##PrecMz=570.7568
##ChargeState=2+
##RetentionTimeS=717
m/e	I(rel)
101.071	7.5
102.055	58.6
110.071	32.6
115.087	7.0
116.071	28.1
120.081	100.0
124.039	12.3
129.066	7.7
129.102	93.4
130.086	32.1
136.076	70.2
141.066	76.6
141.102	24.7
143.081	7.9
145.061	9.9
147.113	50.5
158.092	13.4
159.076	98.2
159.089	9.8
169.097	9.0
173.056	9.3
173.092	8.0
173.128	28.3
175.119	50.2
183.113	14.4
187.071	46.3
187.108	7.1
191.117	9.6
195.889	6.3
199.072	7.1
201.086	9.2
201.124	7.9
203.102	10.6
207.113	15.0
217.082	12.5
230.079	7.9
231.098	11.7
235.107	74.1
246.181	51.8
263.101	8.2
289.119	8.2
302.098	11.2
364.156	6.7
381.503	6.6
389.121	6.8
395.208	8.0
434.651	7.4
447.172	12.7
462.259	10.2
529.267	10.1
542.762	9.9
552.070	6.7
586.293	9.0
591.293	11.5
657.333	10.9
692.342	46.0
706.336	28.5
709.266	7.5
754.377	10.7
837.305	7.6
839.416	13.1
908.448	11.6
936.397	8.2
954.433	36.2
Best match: GEN(+0.98)FTETDVK (0.99)
Molecular formula: C48H73N11O21 | Calculated monoisotopic mass: 1139.4982 Da | Precursor error: +0.7 ppm | Share of listed intensity explained: 46% | Backbone bonds with an ion: 7 of 9 | Species: Homo sapiens | Order not shown by the fragments: G1-E2, T7-D8
Peak identities:
120.081	Imm-F
159.076	a2
129.102	y1-H2O
102.055	Imm-E
246.181	y2
147.113	y1
187.071	b2
692.342	y6
954.433	y8
130.086	y1-NH3
839.416	y7
447.172	internal TETD
591.293	y5
302.098	b3
462.259	y4

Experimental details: organism=Homo sapiens. Sample details: run type: fraction series; material: post-mortem brain tissue; clinical group: dementia; fraction: ERLIC fraction 16. Enzyme used for proteolysis: trypsin. MS/MS fragmentation: HCD.